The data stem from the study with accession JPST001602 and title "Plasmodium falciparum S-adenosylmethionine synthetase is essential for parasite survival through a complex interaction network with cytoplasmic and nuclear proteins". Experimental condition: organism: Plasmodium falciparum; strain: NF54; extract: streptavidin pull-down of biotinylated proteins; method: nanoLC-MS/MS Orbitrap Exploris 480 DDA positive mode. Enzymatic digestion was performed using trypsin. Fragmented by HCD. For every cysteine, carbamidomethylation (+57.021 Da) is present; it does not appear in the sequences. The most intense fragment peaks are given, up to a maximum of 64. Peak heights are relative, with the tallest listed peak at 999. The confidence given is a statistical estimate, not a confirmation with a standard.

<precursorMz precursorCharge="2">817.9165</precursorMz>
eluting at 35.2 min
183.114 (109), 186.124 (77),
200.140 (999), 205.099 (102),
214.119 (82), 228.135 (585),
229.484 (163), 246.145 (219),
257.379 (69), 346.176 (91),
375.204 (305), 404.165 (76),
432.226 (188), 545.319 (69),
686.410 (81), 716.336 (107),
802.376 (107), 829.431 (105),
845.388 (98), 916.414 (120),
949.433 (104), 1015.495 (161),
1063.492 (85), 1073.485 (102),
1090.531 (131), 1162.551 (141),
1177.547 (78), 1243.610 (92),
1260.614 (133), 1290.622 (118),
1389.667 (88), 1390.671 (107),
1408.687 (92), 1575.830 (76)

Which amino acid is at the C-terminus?
N, that is, asparagine.

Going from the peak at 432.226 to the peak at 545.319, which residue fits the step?
A difference of 113.093 is observed; it matches leucine or isoleucine (L/I), residue mass 113.084.

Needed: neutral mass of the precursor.
1633.818 Da, where the mass equals 2 times (m/z − 1.00728).

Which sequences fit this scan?
1. NLFGIECDKVNVLN [99%]

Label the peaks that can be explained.
- y2, 246.145
- y6, 686.410
- y9, 1090.531
- y11, 1260.614
- b2, 228.135
- b3, 375.204
- b4, 432.226
- b5, 545.319
- b11, 1290.622
- b12, 1389.667
- y9-NH3, 1073.485
- y11-NH3, 1243.610
- y12-NH3, 1390.671
- a2, 200.140
- VN-CO internal, 186.124
- FG internal, 205.099
- VN internal, 214.119

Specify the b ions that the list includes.
b2, b3, b4, b5, b11 and b12.

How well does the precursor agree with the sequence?
A theoretical m/z of 817.9140 puts the error at +3.1 ppm.

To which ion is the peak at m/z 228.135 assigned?
The ion b2 accounts for m/z 228.135: the first 2 residues (NL), charge 1+.

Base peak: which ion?
It is a2 at m/z 200.140: the first 2 residues (NL), charge 1+, minus CO.